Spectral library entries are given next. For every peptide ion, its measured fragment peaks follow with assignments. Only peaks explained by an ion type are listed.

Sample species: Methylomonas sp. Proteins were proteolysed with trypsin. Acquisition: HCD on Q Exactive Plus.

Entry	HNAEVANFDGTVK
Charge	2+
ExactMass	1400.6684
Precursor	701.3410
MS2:
110.072: 100 (imm. H)
120.081: 8 (imm. F)
129.102: 23 (y1-H2O)
130.086: 11 (y1-NH3)
147.113: 16 (y1)
158.092: 4 (internal-NA-CO)
186.087: 11 (internal-NA)
224.115: 5 (a2)
235.083: 13 (b2-NH3)
246.181: 8 (y2)
252.109: 39 (b2)
262.119: 3 (internal-NF)
285.156: 3 (internal-VAN)
297.120: 3 (internal-NAE-H2O)
305.135: 10 (b3-H2O)
315.130: 5 (internal-NAE)
323.146: 6 (b3)
386.241: 5 (y4-H2O)
404.250: 19 (y4)
414.199: 3 (internal-NAEV)
435.162: 4 (b4-NH3)
452.188: 11 (b4)
519.278: 5 (y5)
523.265: 3 (a5)
551.258: 10 (b5)
622.294: 7 (b6)
666.348: 5 (y6)
736.336: 8 (b7)
780.387: 6 (y7)
851.427: 11 (y8)
950.495: 7 (y9)
998.432: 4 (b9)
1079.535: 5 (y10)
1138.492: 4 (b11-H2O)
1150.573: 9 (y11)
1247.596: 2 (y12-NH3)
1264.619: 9 (y12)
END
Confidence: very strong